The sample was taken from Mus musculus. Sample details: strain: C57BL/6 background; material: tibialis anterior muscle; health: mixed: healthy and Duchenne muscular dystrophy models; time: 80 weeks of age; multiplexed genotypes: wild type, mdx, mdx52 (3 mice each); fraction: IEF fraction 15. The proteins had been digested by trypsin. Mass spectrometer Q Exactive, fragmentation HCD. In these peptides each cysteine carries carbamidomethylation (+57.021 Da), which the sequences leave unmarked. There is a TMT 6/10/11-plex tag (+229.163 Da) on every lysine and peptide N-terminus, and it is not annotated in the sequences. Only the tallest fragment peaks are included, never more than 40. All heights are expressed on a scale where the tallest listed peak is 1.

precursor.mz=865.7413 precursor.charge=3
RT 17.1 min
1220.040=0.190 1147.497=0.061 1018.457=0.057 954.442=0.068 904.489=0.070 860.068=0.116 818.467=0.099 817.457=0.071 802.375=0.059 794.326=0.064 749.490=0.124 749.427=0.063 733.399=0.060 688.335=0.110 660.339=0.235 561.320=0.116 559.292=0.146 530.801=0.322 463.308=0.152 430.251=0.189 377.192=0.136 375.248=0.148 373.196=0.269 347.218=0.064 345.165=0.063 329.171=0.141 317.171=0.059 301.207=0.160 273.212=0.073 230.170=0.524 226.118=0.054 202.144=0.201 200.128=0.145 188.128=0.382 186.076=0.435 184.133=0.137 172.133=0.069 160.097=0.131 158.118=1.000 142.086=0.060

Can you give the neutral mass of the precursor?
Neutral mass = 3 × (m/z − 1.00728) = 2594.202 Da.

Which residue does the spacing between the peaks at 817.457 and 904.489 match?
Observed difference: 87.032. Matching residue: serine (S). Residue mass: 87.032.

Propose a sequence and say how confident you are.
AEEEGGSEEEGSDRSPQESK
Estimated probability: 0.99

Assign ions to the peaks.
intact tag (230.170), y7++ (530.801), y10++ (660.339), b2 (430.251), b1 (301.207), y2 (463.308), b3 (559.292), precursor-NH3+++ (860.068), b4 (688.335), a1 (273.212), y5 (817.457), y6 (904.489), y16++ (954.442), b9 (1147.497), b6 (802.375), b8 (1018.457)